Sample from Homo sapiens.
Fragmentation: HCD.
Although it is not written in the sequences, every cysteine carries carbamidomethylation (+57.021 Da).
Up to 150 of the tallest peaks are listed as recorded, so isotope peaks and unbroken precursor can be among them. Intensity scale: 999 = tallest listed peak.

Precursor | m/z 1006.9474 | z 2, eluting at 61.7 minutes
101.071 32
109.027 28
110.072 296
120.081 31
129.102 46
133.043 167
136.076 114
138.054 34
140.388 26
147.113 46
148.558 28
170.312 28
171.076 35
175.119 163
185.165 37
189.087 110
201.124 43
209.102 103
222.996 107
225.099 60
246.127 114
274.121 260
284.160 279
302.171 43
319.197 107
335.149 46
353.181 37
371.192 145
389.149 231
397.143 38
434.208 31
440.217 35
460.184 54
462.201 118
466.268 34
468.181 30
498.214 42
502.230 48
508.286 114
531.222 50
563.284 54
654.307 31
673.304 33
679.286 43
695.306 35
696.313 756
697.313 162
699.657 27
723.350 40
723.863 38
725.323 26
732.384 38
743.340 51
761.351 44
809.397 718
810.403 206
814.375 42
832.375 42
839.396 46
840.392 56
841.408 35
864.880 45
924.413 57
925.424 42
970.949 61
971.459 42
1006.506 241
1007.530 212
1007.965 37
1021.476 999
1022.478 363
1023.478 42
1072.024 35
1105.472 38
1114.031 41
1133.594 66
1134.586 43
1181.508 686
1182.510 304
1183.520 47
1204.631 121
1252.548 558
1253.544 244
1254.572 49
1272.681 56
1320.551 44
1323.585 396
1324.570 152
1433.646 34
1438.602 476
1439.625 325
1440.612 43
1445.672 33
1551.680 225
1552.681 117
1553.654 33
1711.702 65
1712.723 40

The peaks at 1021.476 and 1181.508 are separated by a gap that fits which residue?
That is a gap of 160.032, so it matches cysteine (C) with carbamidomethylation (residue mass 160.031).

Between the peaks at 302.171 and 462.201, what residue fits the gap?
The difference is 160.030, which corresponds to cysteine (C) with carbamidomethylation, residue mass 160.031.

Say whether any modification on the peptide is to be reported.
No modifications to list.

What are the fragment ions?
175.119,y_1 +R
335.149,y_2 +C
498.214,y_3 +Y
696.313,y_5 +PT
809.397,y_6 +L
924.413,y_7 +D
1021.476,y_8 +P
1181.508,y_9 +C
1252.548,y_10 +A
1323.585,y_11 +A
1438.602,y_12 +D
1551.680,y_13 +L
1711.702,y_14 +C
189.087,b_2 +ST
302.171,b_3 +L
462.201,b_4 +C
761.351,b_7 +LDA
832.375,b_8 +A
679.286,y_5-17
502.230,y_8-18^2
171.076,b_2-18
284.160,b_3-18
743.340,b_7-18
814.375,b_8-18
434.208,a_4
246.127,int(LC-28)
274.121,int(LC)
371.192,int(LDAA)
389.149,int(CLD)
460.184,int(CLDA)
133.043,imm C(cam)
136.076,imm Y
697.313,y_5 13C
810.403,y_6 13C
1022.478,y_8 13C
1023.478,y_8 13C2
1182.510,y_9 13C
1183.520,y_9 13C2
1253.544,y_10 13C
1552.681,y_13 13C

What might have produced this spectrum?
STLCLDAACPDLPTYCR
Conf.: almost certain
Runners-up: none